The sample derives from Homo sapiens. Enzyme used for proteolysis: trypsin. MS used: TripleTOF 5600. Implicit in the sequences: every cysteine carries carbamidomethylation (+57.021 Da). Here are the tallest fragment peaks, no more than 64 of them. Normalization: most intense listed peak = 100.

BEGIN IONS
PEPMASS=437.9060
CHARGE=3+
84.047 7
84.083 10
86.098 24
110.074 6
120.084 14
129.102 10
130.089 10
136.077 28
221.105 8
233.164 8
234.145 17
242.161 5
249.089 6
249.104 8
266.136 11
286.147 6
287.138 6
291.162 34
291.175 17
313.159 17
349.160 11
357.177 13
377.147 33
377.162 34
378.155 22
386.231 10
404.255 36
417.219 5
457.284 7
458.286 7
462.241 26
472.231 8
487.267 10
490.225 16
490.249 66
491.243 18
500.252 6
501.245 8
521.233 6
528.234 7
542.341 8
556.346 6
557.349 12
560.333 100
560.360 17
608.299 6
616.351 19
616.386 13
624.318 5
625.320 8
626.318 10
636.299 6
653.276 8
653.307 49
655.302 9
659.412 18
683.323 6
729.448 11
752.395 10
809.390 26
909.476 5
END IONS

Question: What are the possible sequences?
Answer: [-17.0265]-QHQLYVGVLGSK, 0.99

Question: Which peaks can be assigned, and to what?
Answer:
| m/z | ion |
|---|---|
| 234.145 | y2 |
| 291.162 | y3 |
| 404.255 | y4 |
| 560.333 | y6 |
| 659.412 | y7 |
| 377.162 | b3 |
| 490.249 | b4 |
| 653.307 | b5 |
| 809.390 | b7 |
| 129.102 | y1-H2O |
| 542.341 | y6-H2O |
| 472.231 | b4-H2O |
| 221.105 | a2 |
| 349.160 | a3 |
| 86.098 | imm(L/I) |
| 110.074 | imm(H) |
| 136.077 | imm(Y) |